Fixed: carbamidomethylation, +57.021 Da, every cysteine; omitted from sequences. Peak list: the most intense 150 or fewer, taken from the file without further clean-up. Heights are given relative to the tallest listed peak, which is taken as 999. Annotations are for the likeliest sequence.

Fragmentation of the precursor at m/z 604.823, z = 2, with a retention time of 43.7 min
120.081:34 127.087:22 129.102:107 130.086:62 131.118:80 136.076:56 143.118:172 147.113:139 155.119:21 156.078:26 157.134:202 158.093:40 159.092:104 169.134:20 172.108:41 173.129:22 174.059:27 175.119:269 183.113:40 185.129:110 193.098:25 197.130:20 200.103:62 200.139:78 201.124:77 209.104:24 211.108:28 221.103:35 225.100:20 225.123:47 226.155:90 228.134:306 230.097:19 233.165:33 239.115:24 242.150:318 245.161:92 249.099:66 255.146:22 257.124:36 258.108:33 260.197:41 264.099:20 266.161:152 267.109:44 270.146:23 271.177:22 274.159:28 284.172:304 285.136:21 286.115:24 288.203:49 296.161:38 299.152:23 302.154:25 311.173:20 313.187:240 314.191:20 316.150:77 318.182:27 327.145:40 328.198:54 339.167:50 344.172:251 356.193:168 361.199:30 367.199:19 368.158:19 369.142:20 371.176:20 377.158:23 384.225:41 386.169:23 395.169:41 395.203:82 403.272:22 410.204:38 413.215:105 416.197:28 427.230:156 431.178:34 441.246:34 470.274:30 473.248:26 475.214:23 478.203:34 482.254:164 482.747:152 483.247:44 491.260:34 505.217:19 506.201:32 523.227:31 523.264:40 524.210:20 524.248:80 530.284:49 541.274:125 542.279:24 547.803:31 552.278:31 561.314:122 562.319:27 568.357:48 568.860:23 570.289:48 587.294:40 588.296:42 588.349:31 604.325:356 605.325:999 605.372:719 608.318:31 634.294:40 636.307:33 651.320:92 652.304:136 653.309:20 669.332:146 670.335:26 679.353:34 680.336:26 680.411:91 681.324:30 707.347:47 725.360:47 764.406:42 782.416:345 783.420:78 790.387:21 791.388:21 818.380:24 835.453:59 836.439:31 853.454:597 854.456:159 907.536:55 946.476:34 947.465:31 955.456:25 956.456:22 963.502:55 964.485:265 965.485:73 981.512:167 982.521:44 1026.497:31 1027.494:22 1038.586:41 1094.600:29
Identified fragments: y1 (147.113), y2 (284.172), y3 (413.215), y4 (541.274), y5 (669.332), y6 (782.416), y7 (853.454), y8 (981.512), y8++ (491.260), y9 (1094.600), y9++ (547.803), b2 (228.134), b3 (356.193), b4 (427.230), y1-H2O (129.102), y1-NH3 (130.086), y2-H2O (266.161), y3-H2O (395.203), y4-H2O (523.264), y4-NH3 (524.248), y5-H2O (651.320), y5-NH3 (652.304), y6-H2O (764.406), y8-H2O (963.502), y8-NH3 (964.485), y8-H2O++ (482.254), y8-NH3++ (482.747), b3-NH3 (339.167), b4-NH3 (410.204), a2 (200.139), a3 (328.198), internal-AL-CO (157.134), internal-QA-CO (172.108), internal-AL (185.129), internal-QA (200.103), internal-EH-CO (239.115), internal-LQ (242.150), internal-EH-H2O (249.099), internal-QQ (257.124), internal-QE (258.108), internal-EH (267.109), internal-LQA (313.187), internal-QQE-H2O (368.158), internal-QEH-H2O (377.158), internal-QQE (386.169), internal-QEH (395.169), internal-QALQ (441.246), internal-QQEH (523.227), internal-LQA isotope (314.191), y8-NH3++ isotope (483.247), y4 isotope (542.279), y5-NH3 isotope (653.309), y5 isotope (670.335), y6 isotope (783.420), y7 isotope (854.456), y8-NH3 isotope (965.485), y8 isotope (982.521)
Hits:
- (+43.01)-ALQALQQEHK (99%)
Mods: carbamylation on the N-terminus; Chemical formula: C51H85N17O17; Intensity explained: 51%; Organism: Homo sapiens; Measured neutral mass: 1207.631 Da; Residues the ladder does not order: none

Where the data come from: Sample organism: Homo sapiens. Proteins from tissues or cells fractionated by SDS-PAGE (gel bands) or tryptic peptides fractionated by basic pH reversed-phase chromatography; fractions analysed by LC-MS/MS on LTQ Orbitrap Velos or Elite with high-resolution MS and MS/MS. Recorded for this sample: clinical group: histologically normal; time: adult; material: CD4+ T cells; extract: basic reversed-phase peptide fractionation; method: basic reversed-phase fractionation, LTQ Orbitrap Elite; fraction: 02. Digestion of the proteins employed trypsin. Fragmentation method: HCD.